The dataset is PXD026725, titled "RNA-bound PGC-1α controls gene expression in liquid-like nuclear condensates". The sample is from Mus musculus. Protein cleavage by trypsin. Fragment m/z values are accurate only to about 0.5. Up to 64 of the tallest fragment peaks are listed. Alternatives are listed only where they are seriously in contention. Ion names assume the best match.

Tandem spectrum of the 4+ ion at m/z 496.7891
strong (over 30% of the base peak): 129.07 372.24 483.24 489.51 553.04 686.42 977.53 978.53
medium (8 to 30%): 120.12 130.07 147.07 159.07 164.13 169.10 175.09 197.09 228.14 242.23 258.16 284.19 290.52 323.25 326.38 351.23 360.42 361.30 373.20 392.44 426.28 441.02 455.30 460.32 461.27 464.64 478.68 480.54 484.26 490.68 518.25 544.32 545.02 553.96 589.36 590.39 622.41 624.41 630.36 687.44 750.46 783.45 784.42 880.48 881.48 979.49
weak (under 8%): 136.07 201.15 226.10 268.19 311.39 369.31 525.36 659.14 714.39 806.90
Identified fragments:
a1 129.07
y1 175.09
b4^2+ 242.23
b2 258.16
y3 361.30
y7^2+ 392.44
a4 455.30
y4 460.32
y4 iso1 461.27
b4 483.24
b4 iso1 484.26
y9^2+ 489.51
b10^2+ 553.04
y5 589.36
y6 686.42
y6 iso1 687.44
y7 783.45
y7 iso1 784.42
y8 880.48
y8 iso1 881.48
y9 977.53
y9 iso1 978.53
Best candidate: RTPQPVSIKPPPPEVVSR (0.99)
PTMs: none
Precursor error: +0.4 ppm
Explained intensity: 58%
Bond coverage: 10 of 17
Source protein: Protein CASC3 (Casc3, Q8K3W3)
Taxon: Mus musculus
Measured neutral mass: 1983.127 Da